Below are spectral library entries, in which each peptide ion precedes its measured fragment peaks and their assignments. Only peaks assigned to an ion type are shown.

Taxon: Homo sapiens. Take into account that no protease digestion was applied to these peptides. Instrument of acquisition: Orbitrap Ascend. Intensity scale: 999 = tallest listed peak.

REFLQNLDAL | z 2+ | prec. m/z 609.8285
120.081 [160] [F immonium], 132.102 [114] [y1],
159.077 [72] [DA-CO internal], 187.072 [52] [DA internal],
200.140 [49] [NL-CO internal], 201.124 [27] [LD-CO internal],
203.139 [182] [y2], 228.135 [53] [NL internal],
229.119 [46] [LD internal], 286.152 [33] [b2],
300.156 [37] [y3-H2O], 337.685 [38] [b5++],
343.162 [45] [NLD internal], 386.194 [26] [b6-NH3++],
414.200 [35] [NLDA internal], 433.222 [116] [b3],
471.218 [35] [QNLD internal], 500.249 [61] [b8-NH3++],
518.310 [33] [a4], 546.304 [352] [b4],
646.367 [30] [a5], 674.363 [511] [b5],
760.413 [29] [a6], 771.383 [72] [b6-NH3],
788.406 [768] [b6], 873.493 [153] [a7],
884.458 [24] [b7-NH3], 901.489 [411] [b7],
999.490 [88] [b8-NH3], 1016.518 [999] [b8],
1087.557 [443] [b9]
Confidence in the match: confident

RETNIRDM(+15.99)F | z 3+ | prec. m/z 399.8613
120.081 [282] [F immonium], 166.086 [48] [y1],
258.156 [14] [a2], 286.151 [43] [b2],
369.188 [21] [b3-H2O], 385.218 [24] [IRD internal],
385.716 [43] [b6++], 387.199 [40] [b3],
434.225 [18] [b7-H2O++], 473.244 [13] [a4],
484.214 [21] [b4-NH3], 501.242 [110] [b4],
520.251 [24] [y4-CH4SO], 584.249 [31] [y4],
586.332 [19] [a5], 614.326 [20] [b5],
633.335 [13] [y5-CH4SO], 868.426 [159] [b7-NH3],
885.454 [999] [b7], 968.491 [109] [b8-CH4SO],
1032.490 [140] [b8]
Confidence in the match: confident

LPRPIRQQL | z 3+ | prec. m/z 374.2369
132.102 [88] [y1], 242.150 [135] [y2-H2O],
243.135 [73] [y2-NH3], 260.161 [36] [y2],
329.207 [118] [y5++], 431.276 [41] [b7++],
495.306 [37] [b8++], 754.462 [136] [y6],
990.586 [556] [y8-NH3], 1007.611 [999] [y8]
Confidence in the match: confident

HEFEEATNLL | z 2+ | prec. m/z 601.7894
110.072 [64] [H immonium], 120.081 [80] [F immonium],
132.102 [66] [y1], 198.088 [47] [TN-H2O internal],
200.140 [83] [NL-CO internal], 216.099 [97] [TN internal],
228.135 [44] [NL internal], 245.186 [127] [y2],
249.098 [48] [b2-H2O], 267.110 [129] [b2],
396.166 [53] [b3-H2O], 414.176 [73] [b3],
470.696 [78] [b8-H2O++], 543.222 [138] [b4],
654.251 [45] [b5-H2O], 672.262 [378] [b5],
715.302 [67] [a6], 743.299 [467] [b6],
826.335 [669] [b7-H2O], 844.347 [228] [b7],
930.401 [107] [a8], 940.383 [161] [b8-H2O],
941.374 [295] [b8-NH3], 958.392 [999] [b8],
1071.471 [78] [b9]
Confidence in the match: confident